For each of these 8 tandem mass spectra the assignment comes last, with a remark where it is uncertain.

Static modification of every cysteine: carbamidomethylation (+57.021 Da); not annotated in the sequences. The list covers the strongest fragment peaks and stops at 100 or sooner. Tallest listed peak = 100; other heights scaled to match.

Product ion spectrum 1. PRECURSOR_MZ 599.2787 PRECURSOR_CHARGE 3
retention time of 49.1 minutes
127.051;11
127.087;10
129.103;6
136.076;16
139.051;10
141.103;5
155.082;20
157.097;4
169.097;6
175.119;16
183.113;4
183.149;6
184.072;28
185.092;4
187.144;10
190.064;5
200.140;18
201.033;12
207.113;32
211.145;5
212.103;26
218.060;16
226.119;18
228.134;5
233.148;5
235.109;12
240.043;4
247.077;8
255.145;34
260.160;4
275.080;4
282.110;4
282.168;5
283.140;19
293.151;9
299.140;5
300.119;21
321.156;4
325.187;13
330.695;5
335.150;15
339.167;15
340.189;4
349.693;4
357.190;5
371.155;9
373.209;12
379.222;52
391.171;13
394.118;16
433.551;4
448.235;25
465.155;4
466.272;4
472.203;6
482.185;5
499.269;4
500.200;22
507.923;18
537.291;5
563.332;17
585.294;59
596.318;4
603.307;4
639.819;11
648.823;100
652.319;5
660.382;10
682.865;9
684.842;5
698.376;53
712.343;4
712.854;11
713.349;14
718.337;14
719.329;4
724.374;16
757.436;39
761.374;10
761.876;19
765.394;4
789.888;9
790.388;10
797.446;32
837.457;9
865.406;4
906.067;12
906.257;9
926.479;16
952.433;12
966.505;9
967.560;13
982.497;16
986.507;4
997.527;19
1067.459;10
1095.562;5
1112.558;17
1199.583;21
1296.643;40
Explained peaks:
ion	m/z
y11^2	648.823
y4	585.294
y5	698.376
y11	1296.643
y6	797.446
int GPG	212.103
y3	448.235
int PSDAE	500.200
y10	1199.583
int PSD	300.119
y8	997.527
int GPGA	283.140
y14^2 13C	761.876
y14^3	507.923
int PGA	226.119
y9	1112.558
y7	926.479
b2	218.060
y1	175.119
y2	335.150
y13^2 13C	713.349
y11-H2O^2	639.819
y13^2	712.854
y14^2	761.374
y15^2 13C	790.388
y15^2	789.888
int APSD	371.155
y4^2	293.151
b6-H2O	482.185
a2	190.064
y8^2	499.269
int PSD-H2O	282.110
y5^2	349.693
b3	275.080
Peptide call: GCGPGAPSDAEVLHLCR
Conf.: 99%
Lower-ranked matches: none found
Elemental formula: C73H118N24O25S2; Precursor mass error: +0.1 ppm; Bonds covered: 14 of 16; Protein's organism: Homo sapiens; Stretches of unproven order: G1-C2, G5-A6

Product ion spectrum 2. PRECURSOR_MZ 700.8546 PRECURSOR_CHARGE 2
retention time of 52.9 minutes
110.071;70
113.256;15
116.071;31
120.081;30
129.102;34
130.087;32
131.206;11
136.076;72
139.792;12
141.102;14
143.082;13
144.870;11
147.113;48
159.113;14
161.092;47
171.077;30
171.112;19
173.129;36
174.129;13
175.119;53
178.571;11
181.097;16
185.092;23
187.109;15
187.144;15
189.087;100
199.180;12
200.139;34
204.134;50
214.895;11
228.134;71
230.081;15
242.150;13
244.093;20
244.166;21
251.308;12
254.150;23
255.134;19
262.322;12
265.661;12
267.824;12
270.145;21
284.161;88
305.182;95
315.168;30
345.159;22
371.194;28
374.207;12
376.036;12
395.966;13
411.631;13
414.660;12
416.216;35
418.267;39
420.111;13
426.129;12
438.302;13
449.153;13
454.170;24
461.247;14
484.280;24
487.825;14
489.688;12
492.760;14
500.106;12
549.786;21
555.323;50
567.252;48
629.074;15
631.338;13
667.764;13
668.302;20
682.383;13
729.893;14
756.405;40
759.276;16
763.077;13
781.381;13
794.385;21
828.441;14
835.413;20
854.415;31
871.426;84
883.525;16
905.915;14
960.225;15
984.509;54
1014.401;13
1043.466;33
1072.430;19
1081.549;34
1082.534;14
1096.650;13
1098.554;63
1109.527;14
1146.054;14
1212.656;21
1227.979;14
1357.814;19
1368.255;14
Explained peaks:
ion	m/z
b2	189.087
y3	305.182
b3-H2O	284.161
y8	871.426
immonium H	110.071
y10	1098.554
y9	984.509
y5	555.323
y2	204.134
y1	147.113
a2	161.092
y7	756.405
y4	418.267
b4	416.216
y1-H2O	129.102
y1-NH3	130.087
int SLN	315.168
b2-H2O	171.077
int DSNH	454.170
y10^2	549.786
y2-NH3	187.109
y9^2	492.760
Peptide call: TSLNLDSNHITGK with an M+1 precursor
Conf.: 65%
Lower-ranked matches: TSLN(+0.98)LDSNHITGK 25%
Protein's organism: Homo sapiens

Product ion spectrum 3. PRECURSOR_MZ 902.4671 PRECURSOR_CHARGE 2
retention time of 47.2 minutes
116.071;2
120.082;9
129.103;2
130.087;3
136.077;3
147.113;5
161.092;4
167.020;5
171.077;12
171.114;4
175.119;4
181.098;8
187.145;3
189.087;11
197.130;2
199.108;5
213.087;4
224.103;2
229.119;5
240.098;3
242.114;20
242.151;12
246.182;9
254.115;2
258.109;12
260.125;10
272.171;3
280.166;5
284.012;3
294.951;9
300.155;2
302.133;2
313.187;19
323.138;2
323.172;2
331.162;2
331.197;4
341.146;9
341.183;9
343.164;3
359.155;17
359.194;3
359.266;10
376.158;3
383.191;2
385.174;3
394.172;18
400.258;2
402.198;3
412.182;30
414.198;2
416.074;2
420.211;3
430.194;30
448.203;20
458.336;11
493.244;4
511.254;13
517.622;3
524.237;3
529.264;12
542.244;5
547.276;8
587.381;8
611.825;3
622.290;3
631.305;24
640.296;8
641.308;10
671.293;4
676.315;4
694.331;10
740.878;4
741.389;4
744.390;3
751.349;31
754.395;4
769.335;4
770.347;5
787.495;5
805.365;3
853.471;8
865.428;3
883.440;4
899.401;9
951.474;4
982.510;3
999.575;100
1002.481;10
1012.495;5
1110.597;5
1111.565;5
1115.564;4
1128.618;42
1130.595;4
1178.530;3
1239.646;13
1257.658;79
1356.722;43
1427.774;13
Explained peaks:
ion	m/z
y9	999.575
y11	1257.658
y12	1356.722
y10	1128.618
b5-H2O	430.194
int STA-H2O	242.114
b5	448.203
b4-H2O	359.155
y11-H2O	1239.646
y13	1427.774
b2-H2O	171.077
b3-H2O	258.109
b6-H2O	529.264
y4	458.336
b2	189.087
y3	359.266
int STA	260.125
y2	246.182
b6	547.276
y5	587.381
int PDSLE	542.244
y7	787.495
y1	147.113
y10-H2O	1110.597
int VE	229.119
int PD	213.087
int AV	171.114
a2	161.092
b7	676.315
a5	420.211
int STAV	359.194
y1-NH3	130.087
b8	805.365
y1-H2O	129.103
int AVE	300.155
Peptide call: STSTAVEEPDSLEVLVK
Conf.: 99%
Lower-ranked matches: none found
Elemental formula: C77H130N18O31; Precursor mass error: +2.6 ppm; Bonds covered: 12 of 16; Protein's organism: Homo sapiens; Stretches of unproven order: S1-T2, S3-T4, P9-D10, S11-L12

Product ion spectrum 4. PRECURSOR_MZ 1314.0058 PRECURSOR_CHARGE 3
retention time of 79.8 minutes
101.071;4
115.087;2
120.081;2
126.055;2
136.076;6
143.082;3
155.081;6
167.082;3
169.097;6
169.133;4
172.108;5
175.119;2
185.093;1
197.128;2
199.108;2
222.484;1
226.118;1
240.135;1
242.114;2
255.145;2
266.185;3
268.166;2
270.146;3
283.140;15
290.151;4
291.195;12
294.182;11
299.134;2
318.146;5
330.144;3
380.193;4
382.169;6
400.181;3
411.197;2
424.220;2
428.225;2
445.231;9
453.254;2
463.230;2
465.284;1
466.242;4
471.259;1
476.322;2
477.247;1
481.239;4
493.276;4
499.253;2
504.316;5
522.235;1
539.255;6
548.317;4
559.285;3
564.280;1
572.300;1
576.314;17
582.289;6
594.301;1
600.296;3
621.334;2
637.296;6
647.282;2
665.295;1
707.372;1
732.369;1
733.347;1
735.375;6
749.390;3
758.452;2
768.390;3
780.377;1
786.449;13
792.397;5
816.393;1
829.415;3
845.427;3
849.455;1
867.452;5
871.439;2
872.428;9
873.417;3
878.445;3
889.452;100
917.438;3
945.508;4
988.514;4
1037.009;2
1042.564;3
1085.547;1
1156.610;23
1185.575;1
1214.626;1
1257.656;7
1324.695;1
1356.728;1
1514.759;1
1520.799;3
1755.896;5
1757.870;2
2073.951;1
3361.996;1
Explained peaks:
ion	m/z
y8	889.452
y11	1156.610
b6	576.314
b3	283.140
b8	786.449
int PPV	294.182
y8^2	445.231
y8-NH3	872.428
y12	1257.656
int PGQQQ	539.255
int PA	169.097
b2	155.081
immonium Y	136.076
int PPVPL	504.316
int YPG	318.146
y18	1755.896
y7	792.397
a6	548.317
b4	380.193
y9	988.514
immonium Q	101.071
int PV-CO	169.133
int PLPGQ	493.276
y4	466.242
y18^2	878.445
b15	1520.799
b6-NH3	559.285
y15-NH3^2	749.390
int TPA	270.146
int PS-H2O	167.082
int PGSGT	400.181
int PV	197.128
immonium F	120.081
a3	255.145
int PGQQ	411.197
y8-H2O	871.439
a8	758.452
y1	175.119
int PLPGQQ	621.334
int PGSG	299.134
int PGSGTV	499.253
int PPTQ	424.220
y21^2	1037.009
int PGS	242.114
int LPG	268.166
int TP	199.108
int PSYPGY	665.295
b5	477.247
int QP	226.118
y5	594.301
b13	1324.695
int PS	185.093
y13	1356.728
Peptide call: PGQPPVPLPGQQQPVPSYPGYPGSGTVTPAVPPTQFGSR
Conf.: 99%
Lower-ranked matches: none found
Elemental formula: C180H271N47O53; Precursor mass error: +0.0 ppm; Bonds covered: 19 of 38; Protein's organism: Homo sapiens; Stretches of unproven order: P1-G2, P7-L8, P9-Q13, P14-V15, P16-Y18, P19-Y21, P22-T26, P29-A30, P33-T34, F36-S38

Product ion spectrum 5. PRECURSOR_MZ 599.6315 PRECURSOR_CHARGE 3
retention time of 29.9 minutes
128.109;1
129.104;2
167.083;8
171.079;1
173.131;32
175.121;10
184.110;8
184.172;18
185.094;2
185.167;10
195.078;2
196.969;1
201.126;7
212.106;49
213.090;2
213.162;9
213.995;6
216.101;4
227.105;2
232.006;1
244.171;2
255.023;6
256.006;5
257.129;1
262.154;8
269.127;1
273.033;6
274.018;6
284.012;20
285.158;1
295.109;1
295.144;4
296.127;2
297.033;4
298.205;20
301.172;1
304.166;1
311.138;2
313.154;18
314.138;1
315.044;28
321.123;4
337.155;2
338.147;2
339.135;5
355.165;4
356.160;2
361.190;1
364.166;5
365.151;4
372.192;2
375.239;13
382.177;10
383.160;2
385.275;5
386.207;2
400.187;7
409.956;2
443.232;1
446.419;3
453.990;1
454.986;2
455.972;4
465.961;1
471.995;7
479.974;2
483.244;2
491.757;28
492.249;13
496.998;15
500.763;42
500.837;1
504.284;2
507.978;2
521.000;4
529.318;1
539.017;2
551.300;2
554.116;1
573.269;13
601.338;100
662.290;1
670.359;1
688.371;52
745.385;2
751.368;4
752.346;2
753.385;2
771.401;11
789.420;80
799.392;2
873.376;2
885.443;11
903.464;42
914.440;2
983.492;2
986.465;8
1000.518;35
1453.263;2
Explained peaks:
ion	m/z
y5	601.338
y7	789.420
y6	688.371
int PN	212.106
y9^2	500.763
y8	903.464
y9	1000.518
int SL-CO	173.131
y9-H2O^2	491.757
int PNT	313.154
y3	375.239
y9-NH3^2	492.249
y1	175.121
int PN-CO	184.110
int SP-H2O	167.083
y2	262.154
int SL	201.126
int PNTS	400.187
int PNT-H2O	295.144
int NT	216.101
y9-NH3	983.492
y7-H2O^2	386.207
y4	504.284
int SP	185.094
int PE	227.105
int SPE-H2O	296.127
y6-H2O	670.359
int SPE	314.138
y5^2	301.172
y8-H2O^2	443.232
Peptide call: (+42.01)-PFYFSLPNTSPEISR
Conf.: 99%
Lower-ranked matches: none found
Elemental formula: C84H121N19O25; Precursor mass error: -3.0 ppm; Bonds covered: 9 of 14; Protein's organism: Homo sapiens; Stretches of unproven order: P1-L6

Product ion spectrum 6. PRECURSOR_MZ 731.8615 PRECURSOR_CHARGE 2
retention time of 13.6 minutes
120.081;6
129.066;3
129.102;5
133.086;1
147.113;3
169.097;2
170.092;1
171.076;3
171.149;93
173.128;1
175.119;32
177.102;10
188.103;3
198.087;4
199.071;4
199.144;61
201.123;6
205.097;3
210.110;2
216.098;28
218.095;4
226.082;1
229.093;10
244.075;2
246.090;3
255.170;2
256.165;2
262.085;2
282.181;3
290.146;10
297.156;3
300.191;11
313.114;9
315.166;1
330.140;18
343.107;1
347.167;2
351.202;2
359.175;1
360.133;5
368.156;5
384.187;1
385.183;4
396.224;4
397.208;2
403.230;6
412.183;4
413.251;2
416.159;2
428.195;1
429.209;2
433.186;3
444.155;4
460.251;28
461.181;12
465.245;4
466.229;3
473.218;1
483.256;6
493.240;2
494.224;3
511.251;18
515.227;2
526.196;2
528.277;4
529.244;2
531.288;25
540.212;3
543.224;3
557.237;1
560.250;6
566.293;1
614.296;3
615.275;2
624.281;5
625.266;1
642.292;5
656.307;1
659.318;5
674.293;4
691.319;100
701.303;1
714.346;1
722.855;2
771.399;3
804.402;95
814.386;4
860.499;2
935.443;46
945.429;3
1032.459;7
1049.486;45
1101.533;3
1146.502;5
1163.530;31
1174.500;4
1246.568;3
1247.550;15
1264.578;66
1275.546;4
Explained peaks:
ion	m/z
y6	691.319
y7	804.402
a2	171.149
y11	1264.578
b2	199.144
y8	935.443
y9	1049.486
y1	175.119
y10	1163.530
int TN	216.098
y4	460.251
y5	531.288
int TNN	330.140
b5-NH3	511.251
y11-NH3	1247.550
int TNNM	461.181
b3	300.191
y2	290.146
int NN	229.093
y9-NH3	1032.459
y3	403.230
int VT	201.123
y10-NH3	1146.502
int NNM	360.133
b6-NH3	642.292
y11-NH3^2	624.281
b6	659.318
b5	528.277
int TN-H2O	198.087
y6-NH3	674.293
int NM-CO	218.095
b4-H2O	396.224
int TN-CO	188.103
b3-H2O	282.181
int NM	246.090
int AG	129.066
y11-H2O	1246.568
int VTN-H2O	297.156
precursor-H2O^2	722.855
int VTNN	429.209
b4-NH3	397.208
int VTN	315.166
int NMI	359.175
int NNMI	473.218
int VT-CO	173.128
Peptide call: VVTNNMICAGLDR
Conf.: 99%
Lower-ranked matches: none found
Elemental formula: C59H103N19O20S2; Precursor mass error: +1.1 ppm; Bonds covered: 11 of 12; Protein's organism: Homo sapiens; Stretches of unproven order: none

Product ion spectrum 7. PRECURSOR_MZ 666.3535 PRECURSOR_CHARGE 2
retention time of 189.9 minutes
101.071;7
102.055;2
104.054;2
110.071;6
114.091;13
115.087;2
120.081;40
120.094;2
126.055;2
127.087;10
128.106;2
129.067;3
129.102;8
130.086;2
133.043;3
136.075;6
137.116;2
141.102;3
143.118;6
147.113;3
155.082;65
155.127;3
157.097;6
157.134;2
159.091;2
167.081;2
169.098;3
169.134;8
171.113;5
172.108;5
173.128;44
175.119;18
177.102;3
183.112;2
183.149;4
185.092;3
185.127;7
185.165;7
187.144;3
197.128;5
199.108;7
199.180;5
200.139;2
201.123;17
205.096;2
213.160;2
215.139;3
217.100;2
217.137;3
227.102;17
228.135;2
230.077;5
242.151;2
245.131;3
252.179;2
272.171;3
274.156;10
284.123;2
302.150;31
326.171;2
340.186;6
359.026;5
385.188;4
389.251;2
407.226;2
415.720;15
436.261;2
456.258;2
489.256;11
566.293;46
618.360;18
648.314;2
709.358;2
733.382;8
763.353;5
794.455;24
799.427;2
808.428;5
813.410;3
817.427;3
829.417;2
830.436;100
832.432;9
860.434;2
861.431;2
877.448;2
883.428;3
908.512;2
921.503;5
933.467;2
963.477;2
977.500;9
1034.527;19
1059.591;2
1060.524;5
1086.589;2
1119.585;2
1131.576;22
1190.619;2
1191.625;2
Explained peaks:
ion	m/z
y7	830.436
int PG	155.082
y10^2	566.293
a2	173.128
immonium F	120.081
int PGF	302.150
y10	1131.576
y9	1034.527
y1	175.119
y5	618.360
b2	201.123
y7^2	415.720
y8^2	489.256
int PG-CO	127.087
y8	977.500
y6	733.382
immonium Q	101.071
int TI-H2O	197.128
int TI	215.139
y7-NH3	813.410
int GF-CO	177.102
int TI-CO	187.144
y3	389.251
b2-H2O	183.112
int GF	205.096
Peptide call: SLPGFPDTQTIR
Conf.: 99%
Lower-ranked matches: none found
Elemental formula: C59H94N16O19; Precursor mass error: +3.3 ppm; Bonds covered: 8 of 11; Protein's organism: Homo sapiens; Stretches of unproven order: S1-L2, T8-Q9, T10-I11

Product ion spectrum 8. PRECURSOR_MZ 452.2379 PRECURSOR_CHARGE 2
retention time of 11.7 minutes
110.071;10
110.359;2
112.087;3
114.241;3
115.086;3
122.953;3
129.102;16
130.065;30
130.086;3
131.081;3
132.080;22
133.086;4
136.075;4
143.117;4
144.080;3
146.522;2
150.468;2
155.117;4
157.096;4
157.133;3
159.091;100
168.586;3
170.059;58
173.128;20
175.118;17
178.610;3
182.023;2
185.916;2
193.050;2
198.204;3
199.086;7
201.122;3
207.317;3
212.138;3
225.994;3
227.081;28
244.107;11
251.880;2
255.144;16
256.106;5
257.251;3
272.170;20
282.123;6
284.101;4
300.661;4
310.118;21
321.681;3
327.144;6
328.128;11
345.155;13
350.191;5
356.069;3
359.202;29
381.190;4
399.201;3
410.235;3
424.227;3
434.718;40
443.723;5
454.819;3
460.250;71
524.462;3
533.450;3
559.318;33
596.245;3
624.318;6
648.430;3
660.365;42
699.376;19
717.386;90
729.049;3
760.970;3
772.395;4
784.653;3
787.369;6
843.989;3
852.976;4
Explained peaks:
ion	m/z
immonium W	159.091
y7	717.386
y4	460.250
y6	660.365
y5	559.318
y3	359.202
y2	272.170
int TV-CO	173.128
y7-H2O	699.376
y1	175.118
y2-NH3	255.144
b3	345.155
b2	244.107
b3-H2O	327.144
y7-H2O^2	350.191
precursor-NH3^2	443.723
immonium R-NH3	112.087
int TV	201.122
y6-H2O^2	321.681
Peptide call: WGTVTSPR
Conf.: 99%
Lower-ranked matches: none found
Elemental formula: C40H62N12O12; Precursor mass error: +0.3 ppm; Bonds covered: 7 of 7; Protein's organism: Homo sapiens; Stretches of unproven order: none

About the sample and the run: Derived from Homo sapiens. Dissociation method: HCD.